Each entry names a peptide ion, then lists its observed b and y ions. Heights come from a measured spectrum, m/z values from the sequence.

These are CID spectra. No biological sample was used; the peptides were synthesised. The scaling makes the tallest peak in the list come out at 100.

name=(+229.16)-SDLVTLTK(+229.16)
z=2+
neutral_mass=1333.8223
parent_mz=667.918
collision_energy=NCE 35
peak	m/z	RelativeIntensity %	ion
1	317.202	10	b(1)
2	376.276	43	y(1)
3	432.229	100	b(2)
4	452.307	1	y(6)^2+
5	477.323	48	y(2)
6	509.821	1	y(7)^2+
7	545.313	52	b(3)
8	590.407	41	y(3)
9	644.382	70	b(4)
10	691.455	75	y(4)
11	745.429	22	b(5)
12	790.524	36	y(5)
13	858.513	20	b(6)
14	903.608	82	y(6)
15	959.561	19	b(7)
16	1018.635	13	y(7)
END

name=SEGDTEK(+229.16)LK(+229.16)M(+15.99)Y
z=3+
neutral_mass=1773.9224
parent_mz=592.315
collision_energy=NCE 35
peak	m/z	RelativeIntensity %	ion
1	182.081	2	y(1)
2	217.082	5	b(2)
3	274.103	2	b(3)
4	329.117	17	y(2)
5	343.691	1	y(3)^2+
6	389.130	4	b(4)
7	400.233	1	y(4)^2+
8	488.743	10	b(7)^2+
9	490.178	4	b(5)
10	545.285	6	b(8)^2+
11	578.862	10	y(5)^2+
12	619.221	3	b(6)
13	643.383	9	y(6)^2+
14	686.374	17	y(3)
15	693.907	19	y(7)^2+
16	723.914	100	b(9)^2+
17	751.420	6	y(8)^2+
18	779.931	51	y(9)^2+
19	797.432	5	b(10)^2+
20	799.459	11	y(4)
END

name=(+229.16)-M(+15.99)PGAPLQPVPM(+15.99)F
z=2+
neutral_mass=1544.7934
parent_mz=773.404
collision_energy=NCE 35
peak	m/z	RelativeIntensity %	ion
1	313.122	3	y(2)
2	377.206	5	b(1)
3	410.174	95	y(3)
4	602.317	20	b(4)
5	606.296	46	y(5)
6	699.370	2	b(5)
7	734.354	8	y(6)
8	812.454	10	b(6)
9	940.512	66	b(7)
10	944.491	16	y(8)
11	1136.634	100	b(9)
12	1169.602	5	y(11)
END

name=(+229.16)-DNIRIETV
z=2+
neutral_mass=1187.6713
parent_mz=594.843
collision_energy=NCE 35
peak	m/z	RelativeIntensity %	ion
1	219.134	5	y(2)
2	345.197	36	b(1)
3	364.716	34	b(4)^2+
4	421.258	14	b(5)^2+
5	422.748	5	y(7)^2+
6	459.240	14	b(2)
7	485.780	100	b(6)^2+
8	536.303	55	b(7)^2+
9	572.324	59	b(3)
10	617.362	5	y(5)
11	728.425	5	b(4)
12	730.446	5	y(6)
13	844.489	41	y(7)
14	970.552	2	b(6)
END

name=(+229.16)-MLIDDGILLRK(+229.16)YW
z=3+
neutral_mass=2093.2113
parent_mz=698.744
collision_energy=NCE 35
peak	m/z	RelativeIntensity %	ion
1	361.211	8	b(1)
2	368.160	1	y(2)
3	441.263	2	y(4)^2+
4	474.295	9	b(2)
5	497.805	2	y(5)^2+
6	554.347	2	y(6)^2+
7	587.379	8	b(3)
8	639.400	100	y(8)^2+
9	685.407	9	b(10)^2+
10	702.406	9	b(4)
11	725.418	6	y(3)
12	754.427	5	y(10)^2+
13	810.969	5	y(11)^2+
14	817.433	52	b(5)
15	864.036	6	b(11)^2+
16	867.511	17	y(12)^2+
17	874.454	8	b(6)
18	881.519	1	y(4)
19	987.538	6	b(7)
20	1100.622	2	b(8)
21	1277.793	1	y(8)
END

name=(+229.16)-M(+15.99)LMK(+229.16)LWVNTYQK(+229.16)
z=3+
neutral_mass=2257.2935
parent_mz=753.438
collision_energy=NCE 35
peak	m/z	RelativeIntensity %	ion
1	376.276	33	y(1)
2	504.334	33	y(2)
3	546.340	33	b(5)^2+
4	639.379	100	b(6)^2+
5	667.398	67	y(3)
6	688.914	67	b(7)^2+
7	768.445	33	y(4)
8	796.459	33	b(9)^2+
9	882.488	100	y(5)
10	941.555	67	y(11)^2+
11	981.557	67	y(6)
END

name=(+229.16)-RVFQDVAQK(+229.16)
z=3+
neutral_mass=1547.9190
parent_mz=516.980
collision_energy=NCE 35
peak	m/z	RelativeIntensity %	ion
1	316.708	1	b(3)^2+
2	376.276	10	y(1)
3	380.737	1	b(4)^2+
4	438.250	100	b(5)^2+
5	487.785	15	b(6)^2+
6	504.334	12	y(2)
7	523.303	3	b(7)^2+
8	575.371	16	y(3)
9	587.333	6	b(8)^2+
10	674.440	24	y(4)
11	789.467	1	y(5)
12	875.494	2	b(5)
13	974.562	1	b(6)
14	1045.599	1	b(7)
END

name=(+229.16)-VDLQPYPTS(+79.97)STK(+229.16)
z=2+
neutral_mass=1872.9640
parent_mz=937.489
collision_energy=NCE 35
peak	m/z	RelativeIntensity %	ion
1	329.239	4	b(1)
2	376.276	34	y(1)
3	444.266	38	b(2)
4	477.323	3	y(2)
5	546.762	3	y(7)^2+
6	557.350	19	b(3)
7	564.355	16	y(3)
8	659.318	3	y(9)^2+
9	685.408	100	b(4)
10	715.860	4	y(10)^2+
11	731.354	7	y(4)
12	773.374	6	y(11)^2+
13	782.461	14	b(5)
14	832.401	16	y(5)
15	929.454	12	y(6)
16	945.524	20	b(6)
17	1042.577	1	b(7)
18	1092.518	24	y(7)
19	1143.625	5	b(8)
20	1189.570	32	y(8)
21	1310.623	4	b(9)
22	1317.629	1	y(9)
23	1430.713	10	y(10)
24	1498.703	6	b(11)
25	1545.740	2	y(11)
END

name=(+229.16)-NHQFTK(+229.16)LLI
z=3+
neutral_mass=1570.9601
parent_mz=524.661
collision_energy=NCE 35
peak	m/z	RelativeIntensity %	ion
1	305.169	12	b(3)^2+
2	378.703	7	b(4)^2+
3	429.227	3	b(5)^2+
4	481.272	100	b(2)
5	607.856	6	b(6)^2+
6	609.331	2	b(3)
7	664.398	4	b(7)^2+
8	715.528	2	y(4)
9	720.940	1	b(8)^2+
10	816.576	4	y(5)
11	963.644	2	y(6)
END

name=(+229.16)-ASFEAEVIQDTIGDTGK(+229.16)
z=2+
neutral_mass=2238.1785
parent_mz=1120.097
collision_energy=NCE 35
peak	m/z	RelativeIntensity %	ion
1	376.276	7	y(1)
2	388.239	8	b(2)
3	433.297	11	y(2)
4	534.345	78	y(3)
5	535.308	23	b(3)
6	649.372	9	y(4)
7	664.350	45	b(4)
8	688.385	4	y(11)^2+
9	706.393	46	y(5)
10	735.387	29	b(5)
11	819.477	17	y(6)
12	864.430	100	b(6)
13	920.525	95	y(7)
14	963.498	100	b(7)
15	1035.552	37	y(8)
16	1076.583	63	b(8)
17	1163.611	30	y(9)
18	1204.641	24	b(9)
19	1276.695	58	y(10)
20	1319.668	71	b(10)
21	1375.763	32	y(11)
22	1420.716	11	b(11)
23	1504.806	14	y(12)
24	1533.800	8	b(12)
25	1575.843	21	y(13)
26	1590.821	6	b(13)
27	1704.885	7	y(14)
28	1705.848	41	b(14)
29	1806.896	3	b(15)
30	1851.954	3	y(15)
31	1863.917	3	b(16)
32	1938.986	6	y(16)
END